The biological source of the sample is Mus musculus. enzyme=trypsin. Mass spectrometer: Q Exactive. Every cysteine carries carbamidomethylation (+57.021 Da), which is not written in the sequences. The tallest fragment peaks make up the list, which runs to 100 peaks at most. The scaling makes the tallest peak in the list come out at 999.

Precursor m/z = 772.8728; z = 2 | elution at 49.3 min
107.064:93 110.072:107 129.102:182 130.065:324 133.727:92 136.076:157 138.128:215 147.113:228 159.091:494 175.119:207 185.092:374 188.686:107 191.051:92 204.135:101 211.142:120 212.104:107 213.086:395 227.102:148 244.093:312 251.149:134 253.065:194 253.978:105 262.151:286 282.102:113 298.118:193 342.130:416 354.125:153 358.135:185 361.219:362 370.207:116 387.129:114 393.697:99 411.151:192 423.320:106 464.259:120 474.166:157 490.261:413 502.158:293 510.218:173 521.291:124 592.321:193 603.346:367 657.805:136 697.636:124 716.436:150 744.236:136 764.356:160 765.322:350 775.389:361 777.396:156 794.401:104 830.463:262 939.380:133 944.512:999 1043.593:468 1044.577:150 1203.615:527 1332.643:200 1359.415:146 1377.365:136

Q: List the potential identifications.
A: DPECVNNLLEVSR (very strong, 99%)

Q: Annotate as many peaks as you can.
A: 175.12: y1, 185.09: a2, 213.09: b2, 227.10: internal PE, 262.15: y2, 342.13: b3, 361.22: y3, 474.17: a4, 490.26: y4, 502.16: b4, 603.35: y5, 716.44: y6, 764.36: precursor-NH3^2+, 830.46: y7, 944.51: y8, 1043.59: y9, 1203.62: y10, 1332.64: y11

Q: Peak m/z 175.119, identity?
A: m/z 175.119 represents y1, namely the last residue (R), charge 1+.

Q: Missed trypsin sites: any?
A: None present.

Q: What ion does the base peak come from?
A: Assignment for m/z 944.512: y8, i.e. the last 8 residues (NNLLEVSR), charge 1+.

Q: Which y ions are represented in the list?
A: y1, y2, y3, y4, y5, y6, y7, y8, y9, y10 and y11.